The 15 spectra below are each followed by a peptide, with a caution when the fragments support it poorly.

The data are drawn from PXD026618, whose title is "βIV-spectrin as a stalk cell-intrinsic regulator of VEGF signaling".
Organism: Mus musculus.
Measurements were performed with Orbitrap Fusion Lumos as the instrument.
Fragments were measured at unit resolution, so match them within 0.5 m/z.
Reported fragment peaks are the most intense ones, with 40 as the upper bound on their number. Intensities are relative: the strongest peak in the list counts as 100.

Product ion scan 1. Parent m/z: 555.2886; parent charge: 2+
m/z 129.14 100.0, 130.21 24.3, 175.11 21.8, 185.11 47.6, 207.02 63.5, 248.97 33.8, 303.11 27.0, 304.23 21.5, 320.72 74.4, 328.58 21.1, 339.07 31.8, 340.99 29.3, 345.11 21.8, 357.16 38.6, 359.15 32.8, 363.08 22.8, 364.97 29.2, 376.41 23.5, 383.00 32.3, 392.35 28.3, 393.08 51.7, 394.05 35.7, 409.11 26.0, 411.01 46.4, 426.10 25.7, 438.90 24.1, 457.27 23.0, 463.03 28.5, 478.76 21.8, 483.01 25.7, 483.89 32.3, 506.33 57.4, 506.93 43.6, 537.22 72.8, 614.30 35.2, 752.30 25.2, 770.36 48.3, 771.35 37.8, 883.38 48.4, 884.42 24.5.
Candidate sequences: none found

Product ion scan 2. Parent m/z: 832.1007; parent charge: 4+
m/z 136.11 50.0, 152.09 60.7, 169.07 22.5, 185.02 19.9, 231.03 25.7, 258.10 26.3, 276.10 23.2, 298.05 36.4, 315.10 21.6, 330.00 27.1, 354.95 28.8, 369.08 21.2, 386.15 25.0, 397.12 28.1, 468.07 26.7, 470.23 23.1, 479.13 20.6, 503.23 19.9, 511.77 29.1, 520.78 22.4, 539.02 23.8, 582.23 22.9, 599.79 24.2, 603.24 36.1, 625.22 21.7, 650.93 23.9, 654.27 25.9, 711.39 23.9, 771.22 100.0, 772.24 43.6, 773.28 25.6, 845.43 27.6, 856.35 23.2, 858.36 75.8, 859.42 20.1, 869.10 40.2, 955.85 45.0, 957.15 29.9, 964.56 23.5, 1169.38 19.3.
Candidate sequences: unidentified

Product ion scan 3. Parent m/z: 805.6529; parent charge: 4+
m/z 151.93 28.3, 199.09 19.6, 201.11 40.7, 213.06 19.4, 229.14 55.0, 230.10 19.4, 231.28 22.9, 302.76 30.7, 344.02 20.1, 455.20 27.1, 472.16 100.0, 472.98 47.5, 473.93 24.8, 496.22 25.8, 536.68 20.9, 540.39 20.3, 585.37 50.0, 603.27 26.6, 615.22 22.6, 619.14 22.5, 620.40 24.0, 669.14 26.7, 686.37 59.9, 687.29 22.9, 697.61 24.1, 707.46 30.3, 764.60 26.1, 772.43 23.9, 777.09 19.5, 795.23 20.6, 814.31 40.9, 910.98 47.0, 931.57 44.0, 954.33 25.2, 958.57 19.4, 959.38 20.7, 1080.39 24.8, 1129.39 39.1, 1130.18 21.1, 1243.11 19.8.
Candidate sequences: unassigned

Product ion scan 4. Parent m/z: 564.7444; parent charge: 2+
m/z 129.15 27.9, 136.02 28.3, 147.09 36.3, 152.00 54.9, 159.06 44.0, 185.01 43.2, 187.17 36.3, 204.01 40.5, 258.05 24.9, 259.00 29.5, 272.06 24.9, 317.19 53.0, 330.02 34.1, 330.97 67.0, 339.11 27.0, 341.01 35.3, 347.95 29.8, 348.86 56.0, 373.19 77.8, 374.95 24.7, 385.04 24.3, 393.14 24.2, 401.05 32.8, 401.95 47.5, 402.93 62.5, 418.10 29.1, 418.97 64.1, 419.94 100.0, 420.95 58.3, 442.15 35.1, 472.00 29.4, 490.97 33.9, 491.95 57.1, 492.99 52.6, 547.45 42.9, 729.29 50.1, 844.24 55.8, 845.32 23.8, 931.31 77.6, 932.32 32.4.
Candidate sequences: {"VSDSSLS(ph)PEK": "85%", "VSDSS(ph)LSPEK": "10%", "VSDS(ph)SLSPEK": "5%"}
Share of listed intensity explained: 29%
Matched peaks for the first candidate: {"y1-H2O": 129.15, "y1": 147.09, "a2": 159.06, "b2": 187.17, "y2-H2O": 258.05, "y2-NH3": 259.00, "y3": 373.19, "y4-H3PO4": 442.15, "y8^2+": 472.00, "y7-H3PO4": 729.29, "y9-H3PO4": 931.31, "y9-H3PO4 isotope": 932.32}

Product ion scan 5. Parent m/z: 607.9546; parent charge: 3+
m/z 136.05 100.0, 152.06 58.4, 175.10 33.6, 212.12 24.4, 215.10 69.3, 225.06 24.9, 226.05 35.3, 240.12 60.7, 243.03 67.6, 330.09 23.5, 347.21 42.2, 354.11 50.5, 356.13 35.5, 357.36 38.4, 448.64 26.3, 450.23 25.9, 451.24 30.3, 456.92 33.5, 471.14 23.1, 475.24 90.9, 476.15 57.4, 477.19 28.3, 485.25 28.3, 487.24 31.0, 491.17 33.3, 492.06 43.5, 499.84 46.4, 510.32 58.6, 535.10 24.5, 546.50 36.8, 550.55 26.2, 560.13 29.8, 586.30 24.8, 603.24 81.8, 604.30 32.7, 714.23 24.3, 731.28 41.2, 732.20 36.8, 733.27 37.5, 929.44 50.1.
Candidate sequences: {"IEQNLQS(ph)PTQQQTAR": "98%"}
Share of listed intensity explained: 46%
Matched peaks: {"y1": 175.10, "a2": 215.10, "b2-H2O": 225.06, "b2": 243.03, "y3-NH3": 330.09, "y3": 347.21, "b3-NH3": 354.11, "y4": 475.24, "b4": 485.25, "y9-H3PO4^2+": 499.84, "b9^2+": 546.50, "y5-NH3": 586.30, "y5": 603.24, "y5 isotope": 604.30, "y6-NH3": 714.23, "y6": 731.28, "y8": 929.44}

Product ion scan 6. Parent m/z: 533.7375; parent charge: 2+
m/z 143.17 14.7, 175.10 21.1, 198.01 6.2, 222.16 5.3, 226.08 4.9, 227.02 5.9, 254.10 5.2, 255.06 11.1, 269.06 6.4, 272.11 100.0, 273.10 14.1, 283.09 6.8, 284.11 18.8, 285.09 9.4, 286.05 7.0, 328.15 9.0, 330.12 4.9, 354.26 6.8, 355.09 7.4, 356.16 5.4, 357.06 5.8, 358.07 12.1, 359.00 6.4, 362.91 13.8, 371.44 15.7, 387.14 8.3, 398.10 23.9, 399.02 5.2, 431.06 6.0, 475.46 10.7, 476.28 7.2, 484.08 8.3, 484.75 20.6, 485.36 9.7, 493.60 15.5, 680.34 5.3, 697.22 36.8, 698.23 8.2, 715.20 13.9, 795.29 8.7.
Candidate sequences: {"RTGTPS(ph)DPR": "45%", "RTGT(ph)PSDPR": "35%", "RT(ph)GTPSDPR": "20%"}
Matched peaks for the first candidate: {"y1": 175.10, "y2-H2O": 254.10, "y2-NH3": 255.06, "y2": 272.11, "y3": 387.14, "prec-H3PO4^2+": 484.75, "b6": 680.34, "b7-H3PO4": 697.22, "b7-H3PO4 isotope": 698.23, "b7": 795.29}

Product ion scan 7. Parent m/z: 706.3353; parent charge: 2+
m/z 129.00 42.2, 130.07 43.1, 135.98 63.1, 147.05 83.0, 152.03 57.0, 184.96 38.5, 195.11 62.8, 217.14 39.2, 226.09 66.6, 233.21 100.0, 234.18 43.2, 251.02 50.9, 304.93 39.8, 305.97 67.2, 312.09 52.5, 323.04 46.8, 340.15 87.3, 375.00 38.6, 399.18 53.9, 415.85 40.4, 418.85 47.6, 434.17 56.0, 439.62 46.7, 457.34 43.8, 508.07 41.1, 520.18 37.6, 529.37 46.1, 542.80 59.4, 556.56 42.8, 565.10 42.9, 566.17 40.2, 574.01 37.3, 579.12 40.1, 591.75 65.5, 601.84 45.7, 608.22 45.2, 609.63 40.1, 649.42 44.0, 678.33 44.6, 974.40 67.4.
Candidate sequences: no peptide assigned

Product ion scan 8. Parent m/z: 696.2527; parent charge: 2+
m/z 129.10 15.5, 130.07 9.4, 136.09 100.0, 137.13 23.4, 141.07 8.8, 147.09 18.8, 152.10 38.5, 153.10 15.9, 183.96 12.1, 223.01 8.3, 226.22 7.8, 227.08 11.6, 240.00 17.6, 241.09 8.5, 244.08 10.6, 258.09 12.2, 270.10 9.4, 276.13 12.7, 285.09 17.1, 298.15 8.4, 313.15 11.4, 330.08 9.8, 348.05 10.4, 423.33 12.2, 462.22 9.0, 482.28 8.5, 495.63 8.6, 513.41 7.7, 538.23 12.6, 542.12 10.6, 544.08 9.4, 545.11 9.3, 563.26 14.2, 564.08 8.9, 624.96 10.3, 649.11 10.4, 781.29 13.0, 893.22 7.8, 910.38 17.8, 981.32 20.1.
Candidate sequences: {"NS(ph)EAEDQDFEK": "99%"}
Share of listed intensity explained: 31%
Matched peaks: {"y1-H2O": 129.10, "y1": 147.09, "b2-H3PO4": 183.96, "y2-H2O": 258.09, "y2": 276.13, "b3-H3PO4": 313.15, "y3": 423.33, "y8-H2O^2+ or b4": 482.28, "b5-H3PO4": 513.41, "y4": 538.23, "y6": 781.29, "y7-NH3": 893.22, "y7": 910.38, "y8": 981.32}

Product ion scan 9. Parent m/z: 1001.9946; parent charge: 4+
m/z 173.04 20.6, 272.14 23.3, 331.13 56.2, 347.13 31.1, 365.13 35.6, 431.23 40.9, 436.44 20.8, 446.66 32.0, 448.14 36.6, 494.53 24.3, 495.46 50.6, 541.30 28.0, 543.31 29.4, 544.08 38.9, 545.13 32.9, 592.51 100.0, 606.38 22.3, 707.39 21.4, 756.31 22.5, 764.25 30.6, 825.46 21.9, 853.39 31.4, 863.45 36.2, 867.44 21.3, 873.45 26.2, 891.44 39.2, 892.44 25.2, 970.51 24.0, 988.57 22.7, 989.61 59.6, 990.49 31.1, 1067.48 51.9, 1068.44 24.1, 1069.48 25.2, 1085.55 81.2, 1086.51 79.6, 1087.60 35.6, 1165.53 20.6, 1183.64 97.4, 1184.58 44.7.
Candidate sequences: no reliable match

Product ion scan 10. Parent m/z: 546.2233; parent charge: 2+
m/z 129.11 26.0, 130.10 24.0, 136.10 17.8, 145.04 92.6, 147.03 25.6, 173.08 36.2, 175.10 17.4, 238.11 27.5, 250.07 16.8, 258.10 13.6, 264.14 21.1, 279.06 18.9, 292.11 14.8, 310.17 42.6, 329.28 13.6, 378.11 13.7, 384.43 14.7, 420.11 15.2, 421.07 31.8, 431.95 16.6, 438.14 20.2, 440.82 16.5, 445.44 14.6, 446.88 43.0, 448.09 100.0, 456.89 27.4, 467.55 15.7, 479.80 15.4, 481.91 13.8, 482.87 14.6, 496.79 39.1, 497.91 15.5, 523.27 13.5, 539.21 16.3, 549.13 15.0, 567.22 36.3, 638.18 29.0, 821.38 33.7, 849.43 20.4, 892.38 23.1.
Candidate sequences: {"TAS(ph)NAEQYK": "99%"}
Share of listed intensity explained: 48%
Matched peaks: {"y1-H2O": 129.11, "immonium Y": 136.10, "a2": 145.04, "y1": 147.03, "b2": 173.08, "y2-H2O": 292.11, "y2": 310.17, "y3-H2O": 420.11, "y3": 438.14, "y8-H3PO4^2+": 446.88, "prec-H3PO4^2+": 496.79, "y4": 567.22, "y5": 638.18, "y7-H3PO4": 821.38, "y8-H3PO4": 892.38}

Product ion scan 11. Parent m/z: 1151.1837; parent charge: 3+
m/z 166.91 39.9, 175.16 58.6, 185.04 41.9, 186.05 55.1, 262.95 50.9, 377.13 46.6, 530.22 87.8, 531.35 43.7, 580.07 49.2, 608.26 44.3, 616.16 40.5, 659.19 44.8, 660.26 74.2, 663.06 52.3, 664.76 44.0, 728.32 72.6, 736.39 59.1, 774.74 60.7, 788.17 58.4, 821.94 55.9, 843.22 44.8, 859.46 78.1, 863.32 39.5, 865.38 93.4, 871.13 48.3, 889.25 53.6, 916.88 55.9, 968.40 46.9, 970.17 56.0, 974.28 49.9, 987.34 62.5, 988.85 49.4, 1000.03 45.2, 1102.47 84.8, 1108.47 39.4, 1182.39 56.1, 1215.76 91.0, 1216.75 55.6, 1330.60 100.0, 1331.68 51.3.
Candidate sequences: none found

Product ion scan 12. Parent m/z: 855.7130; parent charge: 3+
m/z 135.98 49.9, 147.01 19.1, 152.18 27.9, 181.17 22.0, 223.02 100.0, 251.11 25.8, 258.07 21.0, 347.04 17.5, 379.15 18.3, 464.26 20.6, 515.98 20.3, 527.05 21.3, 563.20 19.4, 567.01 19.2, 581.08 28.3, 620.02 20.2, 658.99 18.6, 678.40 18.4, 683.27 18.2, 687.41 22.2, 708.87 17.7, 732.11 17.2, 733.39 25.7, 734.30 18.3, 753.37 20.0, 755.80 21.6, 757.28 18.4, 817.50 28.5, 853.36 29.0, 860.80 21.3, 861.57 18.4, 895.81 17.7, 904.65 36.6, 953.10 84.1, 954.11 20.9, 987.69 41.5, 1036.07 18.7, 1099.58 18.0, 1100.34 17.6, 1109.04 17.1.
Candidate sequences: {"SYQNS(ph)PSSEDGIRPLPEYSTEK as its M+1 isotope": "90%"}
Share of listed intensity explained: 52%
Matched peaks: {"immonium Y": 135.98, "y1": 147.01, "a2": 223.02, "b2": 251.11, "y2-H2O": 258.07, "b3": 379.15, "y4": 464.26, "y13^2+": 753.37, "b6": 757.28, "y14^2+": 817.50, "y7": 853.36, "y15^2+": 860.80, "y16^2+": 904.65, "y17^2+": 953.10, "y18-H3PO4^2+": 987.69}

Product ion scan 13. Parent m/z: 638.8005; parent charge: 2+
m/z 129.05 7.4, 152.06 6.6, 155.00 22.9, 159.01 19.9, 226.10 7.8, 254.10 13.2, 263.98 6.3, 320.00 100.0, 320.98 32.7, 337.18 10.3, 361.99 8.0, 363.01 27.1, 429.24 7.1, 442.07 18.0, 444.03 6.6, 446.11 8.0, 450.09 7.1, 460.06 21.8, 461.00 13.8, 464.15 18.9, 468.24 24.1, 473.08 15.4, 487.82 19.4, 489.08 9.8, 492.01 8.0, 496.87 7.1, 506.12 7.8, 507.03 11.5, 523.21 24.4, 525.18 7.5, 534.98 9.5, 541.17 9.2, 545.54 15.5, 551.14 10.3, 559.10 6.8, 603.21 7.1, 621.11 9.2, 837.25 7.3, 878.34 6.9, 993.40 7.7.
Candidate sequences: {"SVPGVTST(ph)PHSK": "75%", "SVPGVTS(ph)TPHSK": "10%", "SVPGVT(ph)STPHSK": "5%"}
Matched peaks for the first candidate: {"y1-H2O": 129.05, "a2": 159.01, "y6-H3PO4^2+": 320.00, "y4": 468.24, "y10-H3PO4^2+": 496.87, "b6-H2O": 523.21, "b6": 541.17, "y5-H3PO4": 551.14, "y7": 837.25, "a9": 878.34, "y9": 993.40}

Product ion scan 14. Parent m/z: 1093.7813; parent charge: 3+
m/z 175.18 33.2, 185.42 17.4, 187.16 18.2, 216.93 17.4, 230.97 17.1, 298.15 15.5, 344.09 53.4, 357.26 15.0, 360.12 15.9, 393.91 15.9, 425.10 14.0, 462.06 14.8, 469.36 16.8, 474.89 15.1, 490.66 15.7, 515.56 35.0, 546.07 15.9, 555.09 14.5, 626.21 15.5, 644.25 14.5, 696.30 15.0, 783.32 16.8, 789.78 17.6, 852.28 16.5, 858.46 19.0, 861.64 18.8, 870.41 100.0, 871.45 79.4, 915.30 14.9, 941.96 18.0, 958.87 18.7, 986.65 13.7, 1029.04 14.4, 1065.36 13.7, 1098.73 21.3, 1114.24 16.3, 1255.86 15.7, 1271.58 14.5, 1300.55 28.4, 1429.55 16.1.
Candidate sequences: no reliable match

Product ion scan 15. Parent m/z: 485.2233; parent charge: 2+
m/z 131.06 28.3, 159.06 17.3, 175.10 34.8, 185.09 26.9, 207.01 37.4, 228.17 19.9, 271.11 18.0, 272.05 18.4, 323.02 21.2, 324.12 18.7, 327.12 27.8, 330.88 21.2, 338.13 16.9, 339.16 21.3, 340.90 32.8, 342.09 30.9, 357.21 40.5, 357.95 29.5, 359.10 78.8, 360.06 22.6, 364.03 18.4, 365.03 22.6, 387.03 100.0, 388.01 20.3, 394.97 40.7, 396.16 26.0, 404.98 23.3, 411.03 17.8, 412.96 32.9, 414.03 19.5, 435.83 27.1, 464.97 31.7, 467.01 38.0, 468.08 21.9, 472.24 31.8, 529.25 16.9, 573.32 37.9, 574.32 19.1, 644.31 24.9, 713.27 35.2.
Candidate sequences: {"SAS(ph)ATLPSR": "95%"}
Share of listed intensity explained: 32%
Matched peaks: {"a2": 131.06, "b2": 159.06, "y1": 175.10, "y7-H3PO4^2+": 357.21, "y3": 359.10, "y3 isotope": 360.06, "y4": 472.24, "y5": 573.32, "y5 isotope": 574.32, "y6": 644.31, "y7-H3PO4": 713.27}